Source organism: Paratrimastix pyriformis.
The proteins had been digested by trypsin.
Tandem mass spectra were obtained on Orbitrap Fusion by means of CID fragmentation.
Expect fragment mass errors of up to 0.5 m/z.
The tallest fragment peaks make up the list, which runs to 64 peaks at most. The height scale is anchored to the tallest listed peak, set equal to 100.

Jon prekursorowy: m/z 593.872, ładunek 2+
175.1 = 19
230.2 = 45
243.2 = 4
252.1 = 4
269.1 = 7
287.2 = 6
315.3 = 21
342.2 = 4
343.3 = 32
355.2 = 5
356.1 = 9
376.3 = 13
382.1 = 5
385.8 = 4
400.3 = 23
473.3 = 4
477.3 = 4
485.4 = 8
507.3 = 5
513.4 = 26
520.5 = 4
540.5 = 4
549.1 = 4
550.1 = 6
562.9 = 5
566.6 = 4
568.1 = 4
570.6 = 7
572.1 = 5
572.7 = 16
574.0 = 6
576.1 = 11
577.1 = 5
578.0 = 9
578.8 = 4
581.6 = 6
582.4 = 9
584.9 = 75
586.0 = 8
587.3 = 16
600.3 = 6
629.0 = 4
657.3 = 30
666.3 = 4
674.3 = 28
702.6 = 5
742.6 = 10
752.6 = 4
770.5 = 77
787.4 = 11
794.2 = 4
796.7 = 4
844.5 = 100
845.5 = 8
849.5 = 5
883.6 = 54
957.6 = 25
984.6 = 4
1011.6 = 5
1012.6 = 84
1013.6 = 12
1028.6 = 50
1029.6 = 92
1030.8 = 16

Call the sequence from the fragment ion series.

The precursor is at m/z 593.872, its charge is 2+, and its neutral mass is 1185.729 Da.

y ions read from the C-terminal end; the starting point is water plus a proton (19.018):
y1 175.1: +156.1 = R
y 587.3: +412.2 = a stretch of undetermined residues
y 674.3: +87.0 = S
y 787.4: +113.1 = L/I
y 844.5: +57.1 = G
From the last y ion up to MH+: 342.2 = L/I with the terminal +229.16

Beginning at a proton (1.007), read the b ions from the N-terminus:
b1 343.3: +342.3 = L/I with the terminal +229.16
b2 400.3: +57.0 = G
b3 513.4: +113.1 = L/I
b4 600.3: +86.9 = S
b6 770.5: +170.2 = a gap that may be A + V, or G + L/I (this step gives no order)
b7 883.6: +113.1 = L/I
b8 1012.6: +129.0 = E
From the last b ion to the whole peptide (MH+, less water): 156.1 = R

Reading, N- to C-terminus: (tmt)-LGLS<170.2>LER (unresolved stretches are given as masses). I and L are not distinguished.

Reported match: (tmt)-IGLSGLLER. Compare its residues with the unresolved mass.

- GL: calculated 170.106, observed 170.2
Its calculated mass is 1185.728 Da, and the precursor gives 1185.729.

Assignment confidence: 99%
Explained peaks: y8 844.5, b8 1012.6, b6 770.5, precursor-H2O²⁺ 584.9, b7 883.6, b1 343.3, b5 or y6-NH3 657.3, y6 674.3, b3 513.4, b2 400.3, a1 315.3, y1 175.1, y5 587.3, b8 13C 1013.6, y7 787.4, b4-H2O 582.4, y8 13C 845.5, a3 485.4, y2-NH3 287.2, b4 600.3, b6-H2O 752.6, a8 984.6